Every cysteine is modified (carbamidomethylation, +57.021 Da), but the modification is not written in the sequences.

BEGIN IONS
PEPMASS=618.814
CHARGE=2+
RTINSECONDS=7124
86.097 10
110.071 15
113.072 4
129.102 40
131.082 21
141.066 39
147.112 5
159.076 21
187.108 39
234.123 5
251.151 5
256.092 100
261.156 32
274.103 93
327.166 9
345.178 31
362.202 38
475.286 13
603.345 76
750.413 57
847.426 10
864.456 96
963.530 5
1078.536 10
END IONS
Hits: {"GTDVNFGALTNK": "99%"}
PTMs: none
Formula: C53H85N15O19
Calculated monoisotopic mass: 1235.6146 Da
Intensity explained: 89%
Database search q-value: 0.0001
Species: Pseudomonas putida
Residues whose order the peaks leave open: G1-T2, G7-A8
Identified fragments: L/I immonium 86.097; y1-H2O 129.102; a2 131.082; b2-H2O 141.066; y1 147.112; b2 159.076; b3-H2O 256.092; y2 261.156; b3 274.103; y3-NH3 345.178; y3 362.202; y4 475.286; y6 603.345; y7 750.413; y8-NH3 847.426; y8 864.456; y9 963.530

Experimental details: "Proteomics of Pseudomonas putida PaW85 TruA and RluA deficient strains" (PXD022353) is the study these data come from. Species of origin: Pseudomonas putida KT2440. Conditions of this sample: strain: PaW85 (KT2440 isogenic); material: whole cells; genotype: truA deletion; medium: M9 glucose + casamino acids; time: mid-log phase. Enzymatic digestion was performed using trypsin. MS used: LTQ Orbitrap XL.